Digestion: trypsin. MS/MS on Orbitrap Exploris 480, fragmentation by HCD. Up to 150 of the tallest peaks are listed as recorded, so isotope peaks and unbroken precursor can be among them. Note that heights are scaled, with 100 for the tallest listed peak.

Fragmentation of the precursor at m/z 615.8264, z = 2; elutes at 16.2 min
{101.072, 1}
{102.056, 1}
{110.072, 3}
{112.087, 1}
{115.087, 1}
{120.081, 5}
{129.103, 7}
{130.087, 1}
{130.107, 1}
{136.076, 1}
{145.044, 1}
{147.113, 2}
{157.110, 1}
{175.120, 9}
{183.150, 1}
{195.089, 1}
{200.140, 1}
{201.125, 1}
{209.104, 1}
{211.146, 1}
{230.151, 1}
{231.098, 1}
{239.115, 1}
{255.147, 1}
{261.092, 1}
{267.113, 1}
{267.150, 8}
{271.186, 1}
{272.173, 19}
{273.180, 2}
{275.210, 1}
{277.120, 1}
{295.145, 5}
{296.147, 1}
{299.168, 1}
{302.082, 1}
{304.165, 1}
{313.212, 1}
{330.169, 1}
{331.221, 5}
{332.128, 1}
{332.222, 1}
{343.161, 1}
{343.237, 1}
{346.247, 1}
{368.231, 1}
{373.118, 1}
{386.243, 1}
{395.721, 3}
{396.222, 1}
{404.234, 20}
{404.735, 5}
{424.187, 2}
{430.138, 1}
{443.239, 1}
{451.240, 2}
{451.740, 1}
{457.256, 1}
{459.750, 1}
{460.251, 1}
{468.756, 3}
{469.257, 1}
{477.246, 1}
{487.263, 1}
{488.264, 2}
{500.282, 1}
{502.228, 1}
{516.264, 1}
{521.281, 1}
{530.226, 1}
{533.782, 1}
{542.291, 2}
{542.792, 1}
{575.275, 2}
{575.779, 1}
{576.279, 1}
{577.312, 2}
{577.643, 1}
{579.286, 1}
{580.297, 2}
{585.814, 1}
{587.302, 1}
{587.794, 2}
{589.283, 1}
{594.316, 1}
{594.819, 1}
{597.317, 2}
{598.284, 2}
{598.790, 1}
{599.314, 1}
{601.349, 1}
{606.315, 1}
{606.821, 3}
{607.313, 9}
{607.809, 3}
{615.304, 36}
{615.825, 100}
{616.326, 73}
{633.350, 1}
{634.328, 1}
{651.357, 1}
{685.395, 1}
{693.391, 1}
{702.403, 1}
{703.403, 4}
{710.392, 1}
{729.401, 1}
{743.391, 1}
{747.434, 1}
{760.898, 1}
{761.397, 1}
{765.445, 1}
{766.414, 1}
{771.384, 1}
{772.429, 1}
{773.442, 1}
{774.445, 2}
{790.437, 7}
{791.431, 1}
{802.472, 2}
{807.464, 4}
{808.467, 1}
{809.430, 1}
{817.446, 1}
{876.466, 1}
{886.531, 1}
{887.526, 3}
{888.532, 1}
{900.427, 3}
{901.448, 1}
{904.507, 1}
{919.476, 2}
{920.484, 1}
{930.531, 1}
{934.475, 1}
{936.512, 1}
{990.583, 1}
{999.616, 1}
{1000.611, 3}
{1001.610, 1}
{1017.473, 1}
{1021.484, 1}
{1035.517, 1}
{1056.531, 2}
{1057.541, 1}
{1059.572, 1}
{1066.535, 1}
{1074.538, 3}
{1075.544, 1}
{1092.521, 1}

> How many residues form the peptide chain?
The peptide is 9 residues long.

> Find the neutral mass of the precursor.
The expression (m/z − 1.00728) × 2 evaluates to 1229.638 Da.

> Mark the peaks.
175.120 = y1 | 331.221 = y2 | 597.317 = y4 | 299.168 = y4²⁺ | 807.464 = y6 | 404.234 = y6²⁺ | 936.512 = y7 | 468.756 = y7²⁺ | 542.291 = y8²⁺ | 295.145 = b2 | 424.187 = b3 | 634.328 = b5 | 771.384 = b6 | 900.427 = b7 | 1056.531 = b8 | 157.110 = y1-H2O | 313.212 = y2-H2O | 443.239 = y3-NH3 | 580.297 = y4-NH3 | 693.391 = y5-NH3 | 790.437 = y6-NH3 | 395.721 = y6-NH3²⁺ | 919.476 = y7-NH3 | 459.750 = y7-H2O²⁺ | 1066.535 = y8-NH3 | 533.782 = y8-NH3²⁺ | 267.150 = a2 | 743.391 = a6 | 606.821 = precursor-H2O²⁺ | 607.313 = precursor-NH3²⁺ | 615.825 = precursor²⁺ | 183.150 = PL-CO internal | 211.146 = PL internal | 277.120 = FE internal | 477.246 = EPLH internal | 633.350 = PLHER internal | 102.056 = immonium E | 110.072 = immonium H | 112.087 = immonium R-NH3 | 120.081 = immonium F | 296.147 = b2+i | 332.222 = y2+i | 396.222 = y6-NH3²⁺+i | 404.735 = y6²⁺+i | 469.257 = y7²⁺+i | 542.792 = y8²⁺+i | 607.809 = precursor-NH3²⁺+i | 616.326 = precursor²⁺+i | 808.467 = y6+i | 920.484 = y7-NH3+i | 1057.541 = b8+i

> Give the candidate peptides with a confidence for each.
FFEPLHERR (confidence 99%)

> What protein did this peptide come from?
Tryptophan--tRNA ligase (trpS, Q72FS1, Nitratidesulfovibrio vulgaris), residues 283 to 291.

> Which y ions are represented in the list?
y1, y2, y4, y6, y7 and y8.

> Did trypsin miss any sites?
1, after R8.